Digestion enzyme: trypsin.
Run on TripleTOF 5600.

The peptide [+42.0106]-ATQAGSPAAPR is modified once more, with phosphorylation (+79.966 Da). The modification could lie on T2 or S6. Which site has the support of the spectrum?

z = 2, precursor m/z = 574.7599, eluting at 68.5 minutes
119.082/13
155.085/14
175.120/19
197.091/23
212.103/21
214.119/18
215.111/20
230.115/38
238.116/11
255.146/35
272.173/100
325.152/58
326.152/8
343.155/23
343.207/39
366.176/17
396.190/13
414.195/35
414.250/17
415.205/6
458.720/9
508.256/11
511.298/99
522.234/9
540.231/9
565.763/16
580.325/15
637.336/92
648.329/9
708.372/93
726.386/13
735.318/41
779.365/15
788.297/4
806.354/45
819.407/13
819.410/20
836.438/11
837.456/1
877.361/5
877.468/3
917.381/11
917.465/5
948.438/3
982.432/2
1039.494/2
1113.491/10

Modified at S6: [+42.0106]-ATQAGS[+79.9663]PAAPR. The observation of b4 at 414.195, y7 at 735.318 and y8 at 806.354 is consistent with S6 and inconsistent with T2.

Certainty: confident, 99%
Assigned peaks:
175.12  y1
197.09  b2-H2O
212.10  internal-TQ-H2O
230.12  internal-TQ
255.15  y2-NH3
272.17  y2
325.15  b3-H2O
343.16  b3
343.21  y3
396.19  b4-H2O
414.20  b4
414.25  y4
511.30  y5
540.23  b6-H3PO4
565.76  parent-H2O 2+
580.33  y6-H3PO4
637.34  y7-H3PO4
708.37  y8-H3PO4
735.32  y7
779.37  b9-H3PO4
788.30  b8-H2O
806.35  y8
836.44  y9-H3PO4
877.36  b9
917.38  y9-NH3